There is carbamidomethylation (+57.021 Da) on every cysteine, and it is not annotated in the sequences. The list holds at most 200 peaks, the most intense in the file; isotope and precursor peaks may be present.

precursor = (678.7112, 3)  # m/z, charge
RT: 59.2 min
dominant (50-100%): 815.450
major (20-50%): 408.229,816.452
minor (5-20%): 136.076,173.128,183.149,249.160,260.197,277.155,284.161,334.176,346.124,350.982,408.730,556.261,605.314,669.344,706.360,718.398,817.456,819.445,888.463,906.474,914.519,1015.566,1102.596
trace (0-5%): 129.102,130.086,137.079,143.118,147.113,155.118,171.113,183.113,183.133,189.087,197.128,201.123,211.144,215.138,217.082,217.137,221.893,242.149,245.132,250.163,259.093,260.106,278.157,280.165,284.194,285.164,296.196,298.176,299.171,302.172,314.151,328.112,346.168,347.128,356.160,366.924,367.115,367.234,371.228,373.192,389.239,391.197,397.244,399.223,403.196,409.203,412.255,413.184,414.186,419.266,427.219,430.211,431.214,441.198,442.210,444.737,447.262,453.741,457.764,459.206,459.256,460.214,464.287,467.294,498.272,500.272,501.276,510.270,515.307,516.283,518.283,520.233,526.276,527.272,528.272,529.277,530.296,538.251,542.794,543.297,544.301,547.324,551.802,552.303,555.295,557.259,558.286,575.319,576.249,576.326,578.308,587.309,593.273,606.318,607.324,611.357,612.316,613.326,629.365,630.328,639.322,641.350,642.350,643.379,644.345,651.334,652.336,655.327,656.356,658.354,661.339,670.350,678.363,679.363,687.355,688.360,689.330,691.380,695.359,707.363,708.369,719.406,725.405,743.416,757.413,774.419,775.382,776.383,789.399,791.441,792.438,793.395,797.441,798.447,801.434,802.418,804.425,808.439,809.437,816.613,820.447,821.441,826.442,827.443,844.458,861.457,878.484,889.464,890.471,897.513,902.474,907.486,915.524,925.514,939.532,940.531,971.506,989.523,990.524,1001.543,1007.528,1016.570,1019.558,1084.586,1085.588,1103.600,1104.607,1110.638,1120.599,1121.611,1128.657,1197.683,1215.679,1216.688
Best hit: YLGLQMLSLTVPLSEELK - 99%
Chemical formula: C93H156N20O28S | Precursor error: -0.0 ppm | Protein: Serine protease HTRA4 (HTRA4, P83105) | Location: 380-397 | Species: Homo sapiens
Annotated peaks: 129.102 -> y1-H2O, 130.086 -> y1-NH3, 136.076 -> Imm-Y, 137.079 -> Imm-Y isotope, 143.118 -> int. LG-CO, 147.113 -> y1, 171.113 -> int. LG, 173.128 -> int. LS-CO, 183.113 -> int. LS-H2O, 183.149 -> int. PL-CO, 189.087 -> int. SE-CO, 197.128 -> int. VP, 201.123 -> int. LS, 211.144 -> int. PL, 215.138 -> int. LT, 217.082 -> int. SE, 217.137 -> int. ML-CO, 242.149 -> int. LQ, 245.132 -> int. ML, 249.160 -> a2, 250.163 -> a2 isotope, 259.093 -> int. EE, 260.106 -> int. QM, 260.197 -> y2, 277.155 -> b2, 278.157 -> b2 isotope, 280.165 -> int. TVP-H2O, 284.161 -> int. SLT-H2O, 285.164 -> int. SLT-H2O isotope, 298.176 -> int. TVP, 299.171 -> int. GLQ, 302.172 -> int. SLT, 328.112 -> int. SEE-H2O, 334.176 -> b3, 346.124 -> int. SEE, 347.128 -> int. SEE isotope, 371.228 -> y3-H2O, 373.192 -> int. LQM, 389.239 -> y3, 397.244 -> int. VPLS, 399.223 -> y7-H2O²⁺, 408.229 -> y7²⁺, 408.730 -> y7²⁺ isotope, 412.255 -> int. LGLQ, 419.266 -> a4, 427.219 -> int. PLSE, 430.211 -> int. GLQM, 431.214 -> int. GLQM isotope, 447.262 -> b4, 457.764 -> y8²⁺, 459.206 -> int. LSEE, 460.214 -> int. LSEE isotope, 500.272 -> y4-H2O, 501.276 -> y4-H2O isotope, 518.283 -> y4, 547.324 -> a5, 556.261 -> int. PLSEE, 575.319 -> b5, 576.326 -> b5 isotope, 587.309 -> y5-H2O, 605.314 -> y5, 606.318 -> y5 isotope, 607.324 -> y5 2nd isotope, 669.344 -> int. PLSEEL, 670.350 -> int. PLSEEL isotope, 678.363 -> a6, 679.363 -> a6 isotope, 689.330 -> b6-NH3, 706.360 -> b6, 707.363 -> b6 isotope, 708.369 -> b6 2nd isotope, 718.398 -> y6, 719.406 -> y6 isotope, 797.441 -> y7-H2O, 798.447 -> y7-H2O isotope, 801.434 -> b7-H2O, 802.418 -> b7-NH3, 815.450 -> y7, 816.452 -> y7 isotope, 817.456 -> y7 2nd isotope, 819.445 -> b7, 820.447 -> b7 isotope, 878.484 -> a8, 888.463 -> b8-H2O, 889.464 -> b8-H2O isotope, 890.471 -> b8-H2O 2nd isotope, 906.474 -> b8, 914.519 -> y8, 915.524 -> y8 isotope, 1001.543 -> b9-H2O, 1015.566 -> y9, 1016.570 -> y9 isotope, 1019.558 -> b9, 1102.596 -> b10-H2O, 1103.600 -> b10-H2O isotope, 1104.607 -> b10-H2O 2nd isotope, 1110.638 -> y10-H2O, 1120.599 -> b10, 1121.611 -> b10 isotope, 1128.657 -> y10, 1197.683 -> y11-H2O, 1215.679 -> y11, 1216.688 -> y11 isotope

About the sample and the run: Biological source: Homo sapiens. Protease for the digest: trypsin. Fragmentation = HCD.